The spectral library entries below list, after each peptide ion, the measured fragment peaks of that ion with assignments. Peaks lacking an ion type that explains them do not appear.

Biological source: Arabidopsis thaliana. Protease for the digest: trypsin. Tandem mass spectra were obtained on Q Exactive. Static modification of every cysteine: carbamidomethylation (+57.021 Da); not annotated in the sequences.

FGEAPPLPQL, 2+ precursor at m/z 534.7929
120.08/8823 "Imm-F"
205.10/2924 "b2"
242.15/2903 "y2-H2O"
243.13/2068 "y2-NH3"
260.16/1413 "y2"
334.14/1881 "b3"
340.19/4246 "y3-NH3"
357.21/10000 "y3"
664.41/5179 "y6"
684.38/5718 "a7"
712.37/4464 "b7"
846.48/2814 "y8-H2O"
P(correct): 0.99

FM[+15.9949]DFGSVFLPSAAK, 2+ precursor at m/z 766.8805
120.08/5728 "Imm-F"
129.10/1870 "y1-H2O"
130.09/639 "y1-NH3"
147.11/1102 "y1"
167.08/222 "int PS-H2O"
177.10/580 "int FG-CO"
185.09/252 "int PS"
200.14/347 "y2-H2O"
201.12/438 "y2-NH3"
205.10/218 "int FG"
218.15/845 "y2"
231.12/1212 "b2-CH4SO"
238.12/539 "int PSA-H2O"
244.13/229 "int GSV"
256.13/827 "int PSA"
263.07/1161 "int M[+15.9949]D"
289.19/804 "y3"
295.11/2301 "b2"
320.13/238 "int DFG"
327.17/1287 "int PSAA"
346.14/1133 "b3-CH4SO"
376.22/711 "y4"
391.20/255 "int FGSV"
392.13/204 "b3-H2O"
410.14/3926 "b3"
455.27/833 "y5-H2O"
473.27/10000 "y5"
586.36/1877 "y6"
733.43/2003 "y7"
734.88/228 "p-CH4SO^2+"
832.50/1012 "y8"
919.53/1035 "y9"
976.55/2932 "y10"
1123.63/1237 "y11"
1238.65/1967 "y12"
P(correct): 0.99

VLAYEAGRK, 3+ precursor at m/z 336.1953
129.07/394 "int AG"
129.10/4272 "y1-H2O"
130.09/1791 "y1-NH3"
136.08/10000 "Imm-Y"
147.11/2462 "y1"
157.13/936 "int LA-CO"
185.13/693 "int LA"
185.17/2756 "a2"
207.11/2712 "int AY-CO"
213.16/814 "b2"
235.11/928 "int AY"
265.12/624 "int YE-CO"
271.66/462 "y5-H2O^2+"
293.11/469 "int YE"
360.24/1241 "y3"
362.19/1199 "y6^2+"
397.71/447 "y7^2+"
414.21/436 "int EAGR"
431.27/2883 "y4"
542.30/549 "y5-H2O"
543.30/462 "y5-NH3"
560.32/4175 "y5"
723.38/2032 "y6"
794.42/900 "y7"
P(correct): 0.99

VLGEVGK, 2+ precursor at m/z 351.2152
129.10/10000 "y1-H2O"
130.09/5080 "y1-NH3"
147.11/7401 "y1"
185.17/3535 "a2"
186.12/964 "y2-H2O"
187.11/1991 "y2-NH3"
204.14/3664 "y2"
303.20/2172 "y3"
471.26/945 "y5-H2O"
489.27/5295 "y5"
602.36/1765 "y6"
P(correct): 0.98

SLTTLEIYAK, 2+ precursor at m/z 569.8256
129.10/2452 "y1-H2O"
130.09/1675 "y1-NH3"
136.08/1790 "Imm-Y"
147.11/2029 "y1"
173.13/10000 "a2"
183.12/184 "b2-H2O"
185.09/634 "int TT-H2O"
187.15/220 "int LT-CO"
197.13/198 "int LT-H2O"
200.14/316 "y2-H2O"
201.12/2798 "b2"
203.10/638 "int TT"
215.14/616 "int LT"
218.15/1116 "y2"
243.14/681 "int LE"
284.16/261 "b3-H2O"
302.17/228 "b3"
344.19/357 "int TLE"
381.22/2091 "y3"
385.21/304 "b4-H2O"
406.20/225 "int EIY"
445.23/739 "int TTLE"
457.27/236 "int TLEI"
494.30/1163 "y4"
519.28/994 "int LEIY"
623.34/1368 "y5"
627.34/233 "b6-H2O"
736.43/1765 "y6"
837.47/1456 "y7"
938.53/2590 "y8"
P(correct): 0.99

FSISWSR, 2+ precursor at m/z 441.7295
120.08/10000 "Imm-F"
158.09/277 "y1-NH3"
159.09/839 "Imm-W"
173.13/704 "int SI-CO"
175.12/1604 "y1"
201.12/768 "int SI"
207.11/2798 "a2"
217.10/478 "b2-H2O"
235.11/1191 "b2"
245.13/752 "y2-NH3"
246.13/380 "int SW-CO"
262.15/500 "y2"
274.12/454 "int SW"
288.15/116 "int SIS"
330.18/137 "b3-H2O"
431.20/400 "y3-NH3"
448.23/1320 "y3"
517.25/230 "y4-H2O"
518.24/409 "y4-NH3"
535.27/6396 "y4"
630.34/304 "y5-H2O"
648.35/4741 "y5"
717.37/468 "y6-H2O"
735.38/5142 "y6"
P(correct): 0.99